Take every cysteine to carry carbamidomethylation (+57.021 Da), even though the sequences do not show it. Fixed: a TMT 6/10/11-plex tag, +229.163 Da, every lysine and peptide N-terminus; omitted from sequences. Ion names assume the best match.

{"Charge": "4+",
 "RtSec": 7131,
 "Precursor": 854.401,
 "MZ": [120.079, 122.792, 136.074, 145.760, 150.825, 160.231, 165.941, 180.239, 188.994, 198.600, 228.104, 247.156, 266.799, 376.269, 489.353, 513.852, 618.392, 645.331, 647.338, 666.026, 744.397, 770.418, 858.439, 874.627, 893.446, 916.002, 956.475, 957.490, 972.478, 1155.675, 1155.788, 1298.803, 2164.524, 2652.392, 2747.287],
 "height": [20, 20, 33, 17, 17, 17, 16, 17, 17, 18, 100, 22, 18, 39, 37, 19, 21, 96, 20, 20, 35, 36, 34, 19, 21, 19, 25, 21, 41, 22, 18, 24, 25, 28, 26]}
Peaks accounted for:
- b5, 645.331
- b8, 972.478
- y1, 376.269
- y2, 489.353
- b6, 744.397
- b7, 858.439
- immonium Y, 136.074
- y5, 893.446
- y3, 618.392
- immonium F, 120.079
Peptide candidates:
1) AAGTDVNNIFQLTVEM(ox)FDYM(ox)DCELK (90%)
Modified residues: oxidation on M16 and oxidation on M20 | Formula: C143[13C]8H234N32[15N]2O49S3 | Intensity explained: 38% | Organism: Mus musculus | Measured neutral mass: 3413.575 Da | Residues whose order the peaks leave open: A1-D5, I9-M20, D21-C22

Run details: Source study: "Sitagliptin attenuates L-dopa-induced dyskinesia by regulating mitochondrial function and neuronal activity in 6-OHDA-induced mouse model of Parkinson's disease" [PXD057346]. Sample organism: Mus musculus. Sample details: run type: fraction series; material: striatum; mixed conditions: vehicle + L-dopa and sitagliptin + L-dopa; fraction: fraction 05. Protease used: trypsin. Fragment spectra were generated by HCD and measured on Orbitrap Exploris 240.